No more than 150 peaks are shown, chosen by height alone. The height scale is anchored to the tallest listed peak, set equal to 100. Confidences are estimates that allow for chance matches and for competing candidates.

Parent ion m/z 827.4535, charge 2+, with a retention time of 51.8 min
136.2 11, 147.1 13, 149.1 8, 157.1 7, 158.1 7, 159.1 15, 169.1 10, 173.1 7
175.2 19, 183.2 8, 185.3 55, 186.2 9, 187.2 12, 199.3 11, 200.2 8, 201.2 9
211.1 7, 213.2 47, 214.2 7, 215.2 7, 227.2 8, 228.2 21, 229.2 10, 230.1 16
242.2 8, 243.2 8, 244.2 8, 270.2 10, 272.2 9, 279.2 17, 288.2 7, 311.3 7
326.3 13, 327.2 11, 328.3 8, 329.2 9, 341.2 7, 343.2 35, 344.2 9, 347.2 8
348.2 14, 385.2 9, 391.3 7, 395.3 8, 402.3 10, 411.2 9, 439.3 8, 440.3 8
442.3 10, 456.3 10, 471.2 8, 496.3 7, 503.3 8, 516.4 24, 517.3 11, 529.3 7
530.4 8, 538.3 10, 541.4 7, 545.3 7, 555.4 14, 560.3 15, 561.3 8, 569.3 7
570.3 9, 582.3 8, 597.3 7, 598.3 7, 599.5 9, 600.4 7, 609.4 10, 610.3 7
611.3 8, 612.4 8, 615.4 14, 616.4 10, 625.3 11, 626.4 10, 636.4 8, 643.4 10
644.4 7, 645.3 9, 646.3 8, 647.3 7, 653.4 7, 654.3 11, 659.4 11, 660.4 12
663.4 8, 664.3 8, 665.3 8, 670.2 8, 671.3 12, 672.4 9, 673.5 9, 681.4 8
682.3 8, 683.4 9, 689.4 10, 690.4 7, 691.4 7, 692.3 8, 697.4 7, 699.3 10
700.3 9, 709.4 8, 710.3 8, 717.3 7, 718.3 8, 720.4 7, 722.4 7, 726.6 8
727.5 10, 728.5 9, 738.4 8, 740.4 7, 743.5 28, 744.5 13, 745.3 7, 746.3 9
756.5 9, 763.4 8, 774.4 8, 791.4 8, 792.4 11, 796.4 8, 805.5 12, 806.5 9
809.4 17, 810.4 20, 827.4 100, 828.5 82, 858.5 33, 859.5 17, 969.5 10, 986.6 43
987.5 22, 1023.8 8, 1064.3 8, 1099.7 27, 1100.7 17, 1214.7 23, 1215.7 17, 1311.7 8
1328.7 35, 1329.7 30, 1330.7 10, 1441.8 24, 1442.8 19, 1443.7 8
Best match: VIINDLQDQVNNLR (99%)
Modified residues: none
Precursor error: +4.8 ppm
Share of listed intensity explained: 32%
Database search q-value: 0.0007
Source protein: Uncharacterized protein (Tb03.48K5.740, Q582N9)
Species: Trypanosoma brucei
Measured neutral mass: 1652.892 Da
Order not fixed by the main ion series: V1-I2
Annotated peaks: 157.1 y1-18, 175.2 y1, 185.3 a2, 213.2 b2, 288.2 y2, 326.3 b3, 402.3 y3, 440.3 b4, 516.4 y4, 517.3 y4 M+1, 538.3 b5-17, 555.4 b5, 615.4 y5, 743.5 y6, 744.5 y6 M+1, 858.5 y7, 859.5 y7 M+1, 969.5 y8-17, 986.6 y8, 987.5 y8 M+1, 1099.7 y9, 1100.7 y9 M+1, 1214.7 y10, 1215.7 y10 M+1, 1311.7 y11-17, 1328.7 y11, 1329.7 y11 M+1, 1441.8 y12, 1442.8 y12 M+1

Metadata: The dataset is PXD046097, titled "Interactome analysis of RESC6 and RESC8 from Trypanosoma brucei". The material is from Trypanosoma brucei. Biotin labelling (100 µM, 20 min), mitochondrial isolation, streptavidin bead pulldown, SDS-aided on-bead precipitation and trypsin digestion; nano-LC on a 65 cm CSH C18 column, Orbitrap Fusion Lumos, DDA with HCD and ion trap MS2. Sample details: strain: procyclic form 29-13; material: mitochondrial extract; extract: streptavidin pulldown of biotinylated proteins; genotype: RESC6-TurboID, RESC14 RNAi. The sample was digested using trypsin. Fragmentation was carried out by HCD, with Orbitrap Fusion Lumos as the instrument. Fragment tolerance: 0.5 m/z.